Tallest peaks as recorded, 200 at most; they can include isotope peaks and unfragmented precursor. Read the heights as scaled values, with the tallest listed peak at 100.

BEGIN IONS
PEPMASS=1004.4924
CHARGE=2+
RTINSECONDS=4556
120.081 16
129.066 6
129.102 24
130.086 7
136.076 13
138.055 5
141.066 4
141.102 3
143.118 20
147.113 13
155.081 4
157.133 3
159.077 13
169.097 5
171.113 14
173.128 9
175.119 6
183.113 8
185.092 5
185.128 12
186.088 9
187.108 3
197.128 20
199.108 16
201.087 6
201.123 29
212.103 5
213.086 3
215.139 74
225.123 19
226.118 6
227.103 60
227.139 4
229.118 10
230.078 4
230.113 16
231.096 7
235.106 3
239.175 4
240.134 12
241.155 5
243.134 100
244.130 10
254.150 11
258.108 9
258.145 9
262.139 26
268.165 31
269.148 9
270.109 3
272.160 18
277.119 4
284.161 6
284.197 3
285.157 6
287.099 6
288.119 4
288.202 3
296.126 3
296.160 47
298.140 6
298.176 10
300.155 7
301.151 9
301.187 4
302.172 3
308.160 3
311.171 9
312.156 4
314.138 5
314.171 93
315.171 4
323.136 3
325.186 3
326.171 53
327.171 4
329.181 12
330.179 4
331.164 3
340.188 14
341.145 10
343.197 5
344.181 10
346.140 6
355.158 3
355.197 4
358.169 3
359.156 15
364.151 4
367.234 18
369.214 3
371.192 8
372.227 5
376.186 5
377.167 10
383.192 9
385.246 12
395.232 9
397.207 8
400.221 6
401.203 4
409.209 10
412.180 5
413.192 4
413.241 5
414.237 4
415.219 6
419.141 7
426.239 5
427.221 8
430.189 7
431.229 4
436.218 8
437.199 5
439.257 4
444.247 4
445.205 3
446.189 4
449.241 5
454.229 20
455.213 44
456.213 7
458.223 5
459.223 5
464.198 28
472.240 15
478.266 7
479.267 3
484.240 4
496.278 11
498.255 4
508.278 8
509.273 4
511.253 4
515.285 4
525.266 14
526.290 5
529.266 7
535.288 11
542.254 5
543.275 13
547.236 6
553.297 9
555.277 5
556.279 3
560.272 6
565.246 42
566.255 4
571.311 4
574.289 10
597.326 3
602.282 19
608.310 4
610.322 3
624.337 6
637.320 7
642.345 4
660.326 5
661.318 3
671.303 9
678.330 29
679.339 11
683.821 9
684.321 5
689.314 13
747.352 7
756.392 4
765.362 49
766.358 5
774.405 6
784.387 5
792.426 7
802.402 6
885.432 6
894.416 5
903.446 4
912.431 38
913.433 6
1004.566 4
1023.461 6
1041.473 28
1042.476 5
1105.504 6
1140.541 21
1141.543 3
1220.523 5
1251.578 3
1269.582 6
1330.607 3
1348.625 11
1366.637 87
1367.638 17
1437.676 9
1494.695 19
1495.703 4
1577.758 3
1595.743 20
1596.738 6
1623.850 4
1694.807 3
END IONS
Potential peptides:
1. ELAVTGAPEVEFSLTSDDK, 99%
Molecular formula: C87H138N20O34 | Theoretical neutral mass: 2006.9684 Da | Error: +0.9 ppm | Explained intensity: 70% | Bond coverage: 17 of 18 | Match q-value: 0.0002 | From protein: Desulfoferrodoxin/neelaredoxin (TDE_1754, Q73LV8) | Protein positions: 93-111 | Protein's organism: Treponema denticola | Order not shown by the fragments: E1-L2
What each peak is:
243.134 → b2
314.171 → b3
1366.637 → y12
215.139 → a2
227.103 → int PE
326.171 → int PEV
765.362 → y7
296.160 → b3-H2O
455.213 → int PEVE
565.246 → y5
912.431 → y8
678.330 → y6
201.123 → int VT
1041.473 → y9
464.198 → y4
262.139 → y2
129.102 → y1-H2O
1140.541 → y10
143.118 → int AV-CO
1595.743 → y15
602.282 → int PEVEF
1494.695 → y14
225.123 → b2-H2O
272.160 → int AVT
1367.638 → y12+i
120.081 → F immonium
199.108 → int PE-CO
230.113 → int TGA
359.156 → y3-H2O
171.113 → int AV
159.077 → int TG
147.113 → y1
689.314 → int PEVEFS
240.134 → int VTG-H2O
385.246 → a4
329.181 → int AVTG
185.128 → int LA
254.150 → int AVT-H2O
496.278 → b5-H2O
1348.625 → y12-H2O
679.339 → y6+i
377.167 → y3
229.118 → int EV
244.130 → y2-H2O
258.145 → int VTG
395.232 → b4-H2O
173.128 → int VT-CO
1437.676 → y13
683.821 → y12²⁺
553.297 → b6-H2O
183.113 → int VT-H2O
397.207 → int APEV
130.086 → y1-NH3
747.352 → y7-H2O
419.141 → int TSDD
456.213 → int PEVE+i
129.066 → int GA
1023.461 → y9-H2O
1269.582 → y11
547.236 → y5-H2O
346.140 → int EFS-H2O
298.140 → int APE
284.161 → int SLT-H2O
1596.738 → y15+i
624.337 → b7-H2O
226.118 → int GAP
913.433 → y8+i
684.321 → y12²⁺+i
766.358 → y7+i
212.103 → int TGA-H2O
376.186 → int VEF
894.416 → y8-H2O
413.241 → b4
660.326 → y6-H2O
169.097 → int AP
1042.476 → y9+i
449.241 → int FSLT
571.311 → b6
446.189 → y4-H2O
1495.703 → y14+i
642.345 → b7
277.119 → int EF
364.151 → int EFS
315.171 → b3+i
327.171 → int PEV+i
141.066 → int TG-H2O
141.102 → int AP-CO
1141.543 → y10+i
1694.807 → y16
235.106 → int FS
302.172 → int SLT
355.158 → int GAPE
1251.578 → y11-H2O
284.197 → int LAV
308.160 → int PEV-H2O
157.133 → int LA-CO

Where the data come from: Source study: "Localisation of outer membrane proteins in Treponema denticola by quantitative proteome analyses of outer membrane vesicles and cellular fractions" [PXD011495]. Organism(s): Treponema denticola ATCC 35405. Sample details: strain: ATCC 35405. The digesting enzyme was trypsin. Instrument: Q Exactive.